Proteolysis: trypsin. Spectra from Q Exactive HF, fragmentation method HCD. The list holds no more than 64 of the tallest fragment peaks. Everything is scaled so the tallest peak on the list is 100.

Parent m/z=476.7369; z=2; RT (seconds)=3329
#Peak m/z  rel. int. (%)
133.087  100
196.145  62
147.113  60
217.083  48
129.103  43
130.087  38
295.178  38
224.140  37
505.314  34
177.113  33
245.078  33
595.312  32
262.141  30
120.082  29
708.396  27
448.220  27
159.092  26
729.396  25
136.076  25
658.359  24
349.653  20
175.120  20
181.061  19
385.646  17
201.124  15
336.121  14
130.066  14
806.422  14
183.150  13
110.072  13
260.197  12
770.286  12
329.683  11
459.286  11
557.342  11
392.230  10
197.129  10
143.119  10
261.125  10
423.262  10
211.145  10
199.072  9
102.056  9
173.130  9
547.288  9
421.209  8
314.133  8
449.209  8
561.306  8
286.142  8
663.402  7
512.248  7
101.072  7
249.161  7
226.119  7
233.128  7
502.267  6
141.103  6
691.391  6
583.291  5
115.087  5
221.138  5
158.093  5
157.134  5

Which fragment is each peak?
147.113 is y1; 217.083 is a2; 129.103 is y1-H2O; 130.087 is y1-NH3; 245.078 is b2; 595.312 is y5; 708.396 is y6; 136.076 is imm(Y); 336.121 is internal GDY; 260.197 is y2; 423.262 is y3; 102.056 is imm(E); 286.142 is internal LGD

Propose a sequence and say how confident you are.
DELGDYLK
Conf.: firm, 98%
Competing matches: -

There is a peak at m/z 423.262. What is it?
Peak m/z 423.262 -> y3: the last 3 residues (YLK), charge 1+.

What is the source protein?
Large ribosomal subunit protein mL46 (MRPL46, Q9H2W6), residues 258 to 265.